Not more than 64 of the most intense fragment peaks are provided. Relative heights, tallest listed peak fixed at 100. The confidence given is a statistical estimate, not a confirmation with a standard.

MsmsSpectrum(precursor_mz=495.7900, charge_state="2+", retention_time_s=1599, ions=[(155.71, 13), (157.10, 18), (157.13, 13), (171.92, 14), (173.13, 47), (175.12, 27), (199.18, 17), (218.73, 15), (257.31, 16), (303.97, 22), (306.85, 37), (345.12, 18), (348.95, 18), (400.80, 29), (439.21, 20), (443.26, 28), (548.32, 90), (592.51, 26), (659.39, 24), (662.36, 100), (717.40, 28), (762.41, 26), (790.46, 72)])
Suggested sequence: SLKNPYLR
How sure: very high, 98%
Modified residues: none
Elemental formula: C45H75N13O12
Explained intensity: 51%
Cleavages seen: 4 of 7
Species: Arabidopsis thaliana
Peaks accounted for: 175.12 -> y1 +R, 548.32 -> y4 +PYL, 662.36 -> y5 +N, 790.46 -> y6 +K, 443.26 -> b4, 173.13 -> a2

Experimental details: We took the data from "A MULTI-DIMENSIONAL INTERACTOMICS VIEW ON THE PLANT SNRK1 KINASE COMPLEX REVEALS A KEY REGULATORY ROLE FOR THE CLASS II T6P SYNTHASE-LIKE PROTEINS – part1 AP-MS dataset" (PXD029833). The origin of the sample is Arabidopsis thaliana. The protease used was trypsin.